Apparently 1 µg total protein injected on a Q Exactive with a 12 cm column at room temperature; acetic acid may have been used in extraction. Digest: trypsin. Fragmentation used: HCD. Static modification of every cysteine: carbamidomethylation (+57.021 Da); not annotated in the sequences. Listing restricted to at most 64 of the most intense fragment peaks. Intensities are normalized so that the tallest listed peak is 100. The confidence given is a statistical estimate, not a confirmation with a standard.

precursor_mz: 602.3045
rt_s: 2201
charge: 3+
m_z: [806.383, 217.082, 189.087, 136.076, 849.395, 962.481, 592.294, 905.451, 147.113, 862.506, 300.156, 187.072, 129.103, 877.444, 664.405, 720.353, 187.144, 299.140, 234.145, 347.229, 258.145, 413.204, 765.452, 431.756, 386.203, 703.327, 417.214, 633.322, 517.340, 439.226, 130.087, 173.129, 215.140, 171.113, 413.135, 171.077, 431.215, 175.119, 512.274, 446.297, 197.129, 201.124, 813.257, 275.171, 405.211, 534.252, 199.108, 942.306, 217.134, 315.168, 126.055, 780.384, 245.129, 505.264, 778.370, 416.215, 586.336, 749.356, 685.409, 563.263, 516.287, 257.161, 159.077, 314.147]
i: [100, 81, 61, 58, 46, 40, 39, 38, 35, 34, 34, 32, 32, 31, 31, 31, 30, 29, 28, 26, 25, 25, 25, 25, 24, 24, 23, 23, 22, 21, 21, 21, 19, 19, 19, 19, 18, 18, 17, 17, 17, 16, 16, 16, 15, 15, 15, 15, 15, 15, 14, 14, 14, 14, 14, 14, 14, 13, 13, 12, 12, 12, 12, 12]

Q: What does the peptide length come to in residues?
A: It has 16 residues.

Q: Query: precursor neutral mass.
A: Result 1803.892 Da; calc: (m/z − 1.00728) × 3.

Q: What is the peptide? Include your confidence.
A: SEITVNAQLEQSTEQK
Chance of being right: 99%

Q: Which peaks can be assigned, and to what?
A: 147.11 -> y(1), 275.17 -> y(2), 505.26 -> y(4), 592.29 -> y(5), 720.35 -> y(6), 849.40 -> y(7), 962.48 -> y(8), 217.08 -> b(2), 431.22 -> b(4), 129.10 -> y(1)-H2O, 130.09 -> y(1)-NH3, 257.16 -> y(2)-H2O, 258.15 -> y(2)-NH3, 386.20 -> y(3)-H2O, 703.33 -> y(6)-NH3, 413.20 -> b(4)-H2O, 512.27 -> b(5)-H2O, 189.09 -> a(2), 314.15 -> int(NAQ), 315.17 -> int(TVN)

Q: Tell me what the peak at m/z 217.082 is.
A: m/z 217.082 is assigned as b(2), that is, the first 2 residues (SE), charge 1+.

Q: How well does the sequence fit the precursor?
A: A theoretical m/z of 602.3023 puts the error at +3.7 ppm.